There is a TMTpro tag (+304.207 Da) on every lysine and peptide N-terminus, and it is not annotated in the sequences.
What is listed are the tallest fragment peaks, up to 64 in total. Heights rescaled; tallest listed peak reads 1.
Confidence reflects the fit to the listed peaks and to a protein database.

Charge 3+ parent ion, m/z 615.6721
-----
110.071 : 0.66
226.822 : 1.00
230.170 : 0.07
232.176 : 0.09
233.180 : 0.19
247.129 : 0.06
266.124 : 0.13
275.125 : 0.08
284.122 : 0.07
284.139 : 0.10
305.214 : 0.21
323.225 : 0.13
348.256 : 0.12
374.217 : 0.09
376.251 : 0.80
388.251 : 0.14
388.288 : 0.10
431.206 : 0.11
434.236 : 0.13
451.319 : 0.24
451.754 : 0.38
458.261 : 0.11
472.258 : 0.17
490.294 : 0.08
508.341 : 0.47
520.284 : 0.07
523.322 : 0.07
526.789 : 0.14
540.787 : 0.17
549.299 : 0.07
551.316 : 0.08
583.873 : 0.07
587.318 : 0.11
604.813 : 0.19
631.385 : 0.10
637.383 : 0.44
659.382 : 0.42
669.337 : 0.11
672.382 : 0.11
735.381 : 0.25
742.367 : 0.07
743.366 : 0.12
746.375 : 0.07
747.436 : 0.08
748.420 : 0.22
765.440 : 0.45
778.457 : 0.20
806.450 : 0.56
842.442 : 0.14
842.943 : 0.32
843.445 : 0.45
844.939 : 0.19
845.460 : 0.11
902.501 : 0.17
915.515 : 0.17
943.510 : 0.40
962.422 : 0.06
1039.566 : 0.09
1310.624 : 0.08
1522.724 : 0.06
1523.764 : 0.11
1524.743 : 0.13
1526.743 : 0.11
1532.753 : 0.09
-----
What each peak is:
110.071: H immonium
247.129: HH-CO internal
266.124: HQ internal
275.125: HH internal
284.139: PW internal
305.214: cleaved tag
348.256: a1
374.217: y4-H2O²⁺
376.251: b1
431.206: PWF internal
451.319: y1
451.754: y5²⁺
472.258: b5²⁺
508.341: y2
520.284: y6²⁺
540.787: b6²⁺
604.813: b7²⁺
631.385: a3
637.383: y3
659.382: b3
669.337: b8²⁺
735.381: y9²⁺
747.436: y4-H2O
748.420: y4-NH3
765.440: y4
778.457: a4
806.450: b4
902.501: y5
915.515: a5
943.510: b5
1039.566: y6
ID: APWFHHQEGK
Conf.: very high, 99%
Other contenders: none in contention
Theoretical neutral mass: 1843.9979 Da | Error: -1.8 ppm | Explained intensity: 61% | Bonds covered: 8 of 9 | Residues the ladder does not order: P2-W3

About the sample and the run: The sample was digested using trypsin. MS instrument: Orbitrap Fusion Lumos.